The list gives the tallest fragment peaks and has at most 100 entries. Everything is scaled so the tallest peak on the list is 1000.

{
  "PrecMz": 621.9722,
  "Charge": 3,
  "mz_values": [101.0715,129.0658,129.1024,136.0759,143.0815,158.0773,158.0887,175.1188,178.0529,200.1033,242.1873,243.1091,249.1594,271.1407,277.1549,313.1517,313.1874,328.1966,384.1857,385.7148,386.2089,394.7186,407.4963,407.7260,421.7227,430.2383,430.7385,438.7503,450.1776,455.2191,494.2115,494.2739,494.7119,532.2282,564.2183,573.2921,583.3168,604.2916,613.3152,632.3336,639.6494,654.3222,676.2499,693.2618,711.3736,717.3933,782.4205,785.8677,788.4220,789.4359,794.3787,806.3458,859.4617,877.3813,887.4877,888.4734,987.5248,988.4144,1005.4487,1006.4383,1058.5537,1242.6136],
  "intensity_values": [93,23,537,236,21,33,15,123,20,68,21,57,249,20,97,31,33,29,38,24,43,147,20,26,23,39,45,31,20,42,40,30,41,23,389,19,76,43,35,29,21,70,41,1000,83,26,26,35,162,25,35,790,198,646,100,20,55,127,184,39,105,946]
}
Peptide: YLKPSQAAQAIENC(cam)DR - very high
Elemental formula: C78H126N24O27S; Precursor mass error: +0.1 ppm; Cleavages seen: 10 of 15; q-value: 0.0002; Protein: RNA-binding protein 45 (RBM45, Q8IUH3); Residues: 168-183; Neutral mass: 1862.895 Da
What each peak is: 101.07 (immonium Q), 136.08 (immonium Y), 143.08 (int AA), 175.12 (y_1+), 200.10 (int QA), 242.19 (int LK), 249.16 (a_2+), 271.14 (int QAA), 277.15 (b_2+), 313.15 (int PSQ), 313.19 (int KPS), 384.19 (int PSQA), 385.71 (b_7-H2O++), 386.21 (b_7-NH3++), 394.72 (b_7++), 421.72 (b_8-NH3++), 430.24 (b_8++), 450.18 (y_3+), 494.71 (y_8-NH3++), 564.22 (y_4+), 693.26 (y_5+), 717.39 (b_6+), 785.87 (y_14-NH3++), 788.42 (b_7+), 794.38 (y_14++), 806.35 (y_6+), 859.46 (b_8+), 877.38 (y_7+), 987.52 (b_9+), 988.41 (y_8-NH3+), 1005.45 (y_8+), 1058.55 (b_10+)

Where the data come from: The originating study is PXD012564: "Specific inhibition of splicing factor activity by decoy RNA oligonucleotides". Sampled organism(s): Homo sapiens. The sample: strain: HEK293; material: nuclear extract; extract: biotinylated RNA oligonucleotide pull-down. Digestion was done with trypsin. Run on Q Exactive. The software merged each recognised isotope cluster into one peak at charge 1.